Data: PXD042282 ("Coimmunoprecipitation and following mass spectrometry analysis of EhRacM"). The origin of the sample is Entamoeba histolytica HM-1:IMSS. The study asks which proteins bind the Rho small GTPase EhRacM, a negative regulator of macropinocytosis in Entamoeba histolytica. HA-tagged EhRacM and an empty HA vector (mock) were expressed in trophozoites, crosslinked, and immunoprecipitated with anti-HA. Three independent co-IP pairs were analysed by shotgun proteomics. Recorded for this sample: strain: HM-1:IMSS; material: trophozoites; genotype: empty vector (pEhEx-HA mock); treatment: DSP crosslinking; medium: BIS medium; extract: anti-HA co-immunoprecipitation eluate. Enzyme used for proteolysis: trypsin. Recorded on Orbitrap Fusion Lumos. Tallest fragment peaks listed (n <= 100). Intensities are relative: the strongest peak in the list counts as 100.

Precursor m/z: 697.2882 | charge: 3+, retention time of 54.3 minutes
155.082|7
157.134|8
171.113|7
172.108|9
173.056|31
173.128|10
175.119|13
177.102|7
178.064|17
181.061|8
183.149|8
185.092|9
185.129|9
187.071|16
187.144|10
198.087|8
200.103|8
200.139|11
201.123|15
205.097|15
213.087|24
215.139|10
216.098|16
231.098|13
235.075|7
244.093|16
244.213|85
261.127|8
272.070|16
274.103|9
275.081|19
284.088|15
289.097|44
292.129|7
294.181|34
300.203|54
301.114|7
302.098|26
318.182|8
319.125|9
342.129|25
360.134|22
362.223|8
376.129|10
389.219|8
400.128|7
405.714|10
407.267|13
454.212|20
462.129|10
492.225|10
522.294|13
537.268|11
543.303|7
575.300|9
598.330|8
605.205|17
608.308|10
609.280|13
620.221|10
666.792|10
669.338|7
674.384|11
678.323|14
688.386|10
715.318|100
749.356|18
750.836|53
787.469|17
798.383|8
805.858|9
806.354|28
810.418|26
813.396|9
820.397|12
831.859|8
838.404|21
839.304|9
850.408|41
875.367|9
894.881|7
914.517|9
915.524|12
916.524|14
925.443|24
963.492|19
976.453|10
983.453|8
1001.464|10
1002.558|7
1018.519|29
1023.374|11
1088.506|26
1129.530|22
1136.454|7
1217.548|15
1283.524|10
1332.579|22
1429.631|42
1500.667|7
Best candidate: DGEC(+57.02)QAPDEYDC(+57.02)KDLFK
Confidence: confident
Mods: carbamidomethylation on C4 and carbamidomethylation on C12 | Monoisotopic mass: 2088.8405 Da | Share of listed intensity explained: 37% | Bond coverage: 13 of 16 | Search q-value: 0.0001 | Precursor neutral mass: 2088.843 Da | Stretches of unproven order: D1-G2, C12-K13, F16-K17
What each peak is: {"294.181": "y2+", "407.267": "y3+", "522.294": "y4+", "810.418": "y6+", "405.714": "y6++", "925.443": "y7+", "1088.506": "y8+", "1217.548": "y9+", "609.280": "y9++", "1332.579": "y10+", "666.792": "y10++", "1429.631": "y11+", "715.318": "y11++", "1500.667": "y12+", "750.836": "y12++", "894.881": "y14++", "173.056": "b2+", "302.098": "b3+", "462.129": "b4+", "805.858": "y13-H2O++", "806.354": "y13-NH3++", "284.088": "b3-H2O+", "274.103": "a3+", "342.129": "internal-PDE", "360.134": "internal-C(+57.02)QA", "620.221": "internal-PDEYD"}